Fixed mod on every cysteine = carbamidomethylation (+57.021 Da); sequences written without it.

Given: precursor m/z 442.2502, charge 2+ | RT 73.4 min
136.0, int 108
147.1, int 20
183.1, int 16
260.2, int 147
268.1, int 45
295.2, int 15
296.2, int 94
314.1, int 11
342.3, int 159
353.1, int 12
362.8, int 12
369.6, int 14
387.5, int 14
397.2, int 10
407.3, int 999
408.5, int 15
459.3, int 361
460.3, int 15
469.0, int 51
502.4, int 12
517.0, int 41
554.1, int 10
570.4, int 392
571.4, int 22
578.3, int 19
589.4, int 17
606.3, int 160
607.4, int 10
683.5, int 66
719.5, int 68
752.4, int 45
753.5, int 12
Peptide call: EALYFLK
P(correct): 0.99
Mods: none
Formula: C44H66N8O11
Mass error: +0.8 ppm
Explained intensity: 88%
Backbone bonds with an ion: 5 of 6
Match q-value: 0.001
From protein: DNA 3'-5' helicase (pcrA, Q600N7)
Species: Mesomycoplasma hyopneumoniae
Observed mass: 882.486 Da
Ion assignments: Imm-Y = 136.0; y(1) = 147.1; y(2) = 260.2; b(3)-18 = 296.2; y(5)(2+) = 342.3; y(3) = 407.3; y(3) iso1 = 408.5; b(4)-18 = 459.3; b(4)-18 iso1 = 460.3; y(4) = 570.4; y(4) iso1 = 571.4; b(5)-18 = 606.3; b(5)-18 iso1 = 607.4; y(5) = 683.5; b(6)-18 = 719.5

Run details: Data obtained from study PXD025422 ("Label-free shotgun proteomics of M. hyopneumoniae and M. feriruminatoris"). The study covers Mesomycoplasma hyopneumoniae 232 and Mycoplasma feriruminatoris. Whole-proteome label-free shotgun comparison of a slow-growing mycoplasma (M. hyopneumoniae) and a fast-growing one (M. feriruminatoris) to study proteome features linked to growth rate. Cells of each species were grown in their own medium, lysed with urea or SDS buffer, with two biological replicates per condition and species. Experimental condition: strain: 232; material: cells; medium: Hayflick medium without glucose with 0.5% sodium pyruvate; time: 48 h growth. Proteolysis was carried out with trypsin. The peptide ions were fragmented by CID; the mass spectrometer was LTQ Orbitrap Velos. Fragment m/z values are accurate only to about 0.5.